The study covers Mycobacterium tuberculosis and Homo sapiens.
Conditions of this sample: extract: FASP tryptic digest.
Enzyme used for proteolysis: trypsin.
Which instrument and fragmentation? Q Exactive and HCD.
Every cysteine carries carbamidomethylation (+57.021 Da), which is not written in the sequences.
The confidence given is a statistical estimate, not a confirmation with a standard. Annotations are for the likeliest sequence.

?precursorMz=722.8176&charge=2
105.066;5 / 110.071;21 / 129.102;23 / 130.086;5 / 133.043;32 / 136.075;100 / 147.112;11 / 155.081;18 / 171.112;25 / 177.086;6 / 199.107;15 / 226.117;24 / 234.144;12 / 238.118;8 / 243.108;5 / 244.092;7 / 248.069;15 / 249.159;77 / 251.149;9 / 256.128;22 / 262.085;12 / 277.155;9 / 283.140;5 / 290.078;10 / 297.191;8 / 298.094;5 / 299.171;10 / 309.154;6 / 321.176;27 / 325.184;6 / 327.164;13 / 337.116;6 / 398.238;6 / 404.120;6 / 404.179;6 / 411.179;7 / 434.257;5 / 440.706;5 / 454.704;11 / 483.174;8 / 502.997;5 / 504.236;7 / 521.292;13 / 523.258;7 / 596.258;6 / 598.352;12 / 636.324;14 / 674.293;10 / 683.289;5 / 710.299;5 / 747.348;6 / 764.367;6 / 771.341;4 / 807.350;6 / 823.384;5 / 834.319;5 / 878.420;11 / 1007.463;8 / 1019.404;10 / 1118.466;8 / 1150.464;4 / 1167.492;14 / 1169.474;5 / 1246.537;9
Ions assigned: [(177.086, "y2 +SA"), (337.116, "y3 +C"), (674.293, "y6 +HLS"), (834.319, "y7 +C"), (1019.404, "y9 +NA"), (1118.466, "y10 +V"), (199.107, "b2 +TP"), (256.128, "b3 +G"), (327.164, "b4 +A"), (771.341, "b8"), (454.704, "b9^2+ +H"), (238.118, "b3-H2O"), (309.154, "b4-H2O"), (171.112, "a2"), (299.171, "a4"), (226.117, "int PGA"), (325.184, "int PGAV"), (411.179, "int CHL"), (483.174, "int NACH"), (110.071, "imm(H)"), (133.043, "imm(C(cam))")]
Peptide matches:
1. TPGAVNACHLSCSA	secure, 98%
PTMs: only the fixed ones | Chemical formula: C57H93N19O21S2 | Backbone bonds with an ion: 9 of 13 | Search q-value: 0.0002 | Species: Homo sapiens | Measured neutral mass: 1443.621 Da | Residues whose order the peaks leave open: T1-P2, N6-A7, L10-S11, S13-A14
Probably co-isolated: YICENQDSISSK (2+, m/z 722.32): y1 147.112, y2 234.144, b2 277.155, y3 321.176, y4 434.257, y5 521.292, y8 878.420, y9 1007.463, y10 1167.492